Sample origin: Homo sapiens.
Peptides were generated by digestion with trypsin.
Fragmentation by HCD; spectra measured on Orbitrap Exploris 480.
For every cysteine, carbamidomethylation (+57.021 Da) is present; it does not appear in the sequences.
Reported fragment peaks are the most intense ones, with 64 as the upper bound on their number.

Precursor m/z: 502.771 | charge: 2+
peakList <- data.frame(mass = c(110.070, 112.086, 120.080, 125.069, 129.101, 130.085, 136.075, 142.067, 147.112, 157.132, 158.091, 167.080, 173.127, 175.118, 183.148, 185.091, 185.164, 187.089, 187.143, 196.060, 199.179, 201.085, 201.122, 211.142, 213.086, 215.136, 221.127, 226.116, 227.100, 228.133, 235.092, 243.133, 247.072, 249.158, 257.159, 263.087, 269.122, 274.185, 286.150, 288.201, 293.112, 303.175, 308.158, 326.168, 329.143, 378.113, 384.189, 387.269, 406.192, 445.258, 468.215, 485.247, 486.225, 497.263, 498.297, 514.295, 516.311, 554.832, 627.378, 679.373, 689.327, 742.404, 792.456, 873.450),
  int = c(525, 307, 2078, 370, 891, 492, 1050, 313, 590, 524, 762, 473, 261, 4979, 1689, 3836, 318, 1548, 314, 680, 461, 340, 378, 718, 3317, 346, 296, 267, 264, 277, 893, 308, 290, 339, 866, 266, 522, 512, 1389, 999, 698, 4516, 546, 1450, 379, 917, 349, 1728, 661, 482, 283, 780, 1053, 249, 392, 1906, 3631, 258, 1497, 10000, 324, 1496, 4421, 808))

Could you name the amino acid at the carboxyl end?
It is arginine (R).

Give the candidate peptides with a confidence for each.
{"DPLYEIVR": "very strong"}

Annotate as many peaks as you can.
{"112.09": "Imm-R-NH3", "136.08": "Imm-Y", "158.09": "y1-NH3", "175.12": "y1", "183.15": "internal PL-CO", "185.09": "a2", "211.14": "internal PL", "213.09": "b2", "215.14": "internal EI-CO", "243.13": "internal EI", "257.16": "y2-NH3", "274.19": "y2", "293.11": "internal YE", "308.16": "b3-H2O", "326.17": "b3", "387.27": "y3", "406.19": "internal LYE", "445.26": "y7^2+", "498.30": "y4-H2O", "516.31": "y4", "679.37": "y5", "792.46": "y6"}

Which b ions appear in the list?
b2 and b3.

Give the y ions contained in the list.
y1, y2, y3, y4, y5, y6 and y7.

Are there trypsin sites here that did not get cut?
Zero.